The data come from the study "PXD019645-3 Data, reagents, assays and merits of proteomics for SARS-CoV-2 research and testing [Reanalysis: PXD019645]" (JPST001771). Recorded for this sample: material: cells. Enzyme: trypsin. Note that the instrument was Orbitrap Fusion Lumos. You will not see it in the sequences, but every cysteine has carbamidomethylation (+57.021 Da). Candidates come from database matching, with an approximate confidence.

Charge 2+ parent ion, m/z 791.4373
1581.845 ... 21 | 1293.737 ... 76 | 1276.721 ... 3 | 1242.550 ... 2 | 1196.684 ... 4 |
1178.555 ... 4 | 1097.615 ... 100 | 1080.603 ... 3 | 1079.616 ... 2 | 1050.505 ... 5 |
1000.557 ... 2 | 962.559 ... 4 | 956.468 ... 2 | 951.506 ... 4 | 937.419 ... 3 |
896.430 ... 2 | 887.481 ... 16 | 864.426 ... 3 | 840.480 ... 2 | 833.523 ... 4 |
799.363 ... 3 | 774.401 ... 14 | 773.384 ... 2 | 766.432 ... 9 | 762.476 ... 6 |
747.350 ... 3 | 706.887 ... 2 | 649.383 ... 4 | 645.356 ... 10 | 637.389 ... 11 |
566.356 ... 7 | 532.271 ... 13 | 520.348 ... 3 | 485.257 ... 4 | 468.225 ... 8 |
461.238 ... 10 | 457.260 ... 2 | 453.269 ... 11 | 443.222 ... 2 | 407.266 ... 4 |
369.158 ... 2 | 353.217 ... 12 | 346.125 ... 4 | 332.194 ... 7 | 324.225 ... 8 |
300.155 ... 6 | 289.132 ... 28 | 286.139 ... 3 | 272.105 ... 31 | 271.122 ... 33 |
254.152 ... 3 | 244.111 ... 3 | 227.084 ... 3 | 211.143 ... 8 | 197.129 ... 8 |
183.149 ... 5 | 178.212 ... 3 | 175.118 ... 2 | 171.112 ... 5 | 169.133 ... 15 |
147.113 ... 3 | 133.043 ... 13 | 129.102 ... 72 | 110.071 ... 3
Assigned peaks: [(1097.615, "y10"), (1293.737, "y12"), (129.102, "y1-H2O"), (271.122, "b2-H2O"), (272.105, "b2-NH3"), (289.132, "b2"), (887.481, "y8"), (169.133, "internal PV-CO"), (774.401, "y7"), (133.043, "a1"), (532.271, "y5"), (453.269, "internal PLLE"), (637.389, "internal PLLELA"), (461.238, "y4"), (645.356, "y6"), (468.225, "b4-NH3"), (197.129, "internal PV"), (324.225, "internal PLL"), (211.143, "internal PL"), (332.194, "y3"), (566.356, "internal PLLEL"), (183.149, "internal PL-CO"), (485.257, "b4"), (407.266, "internal PVPL"), (1196.684, "y11"), (147.113, "y1"), (520.348, "internal PVPLL"), (1276.721, "y12-NH3"), (1000.557, "y9"), (1079.616, "y10-H2O"), (369.158, "b3-NH3"), (457.260, "a4"), (443.222, "y4-H2O")]
Possible peptides:
- CKPVPLLELAEGQK 0.99
PTMs: only the fixed ones; Calculated mass: 1580.8596 Da; Precursor mass error: +0.3 ppm; Intensity explained: 80%; Bonds covered: 11 of 13; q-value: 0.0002; Order not fixed by the main ion series: C1-K2, G12-Q13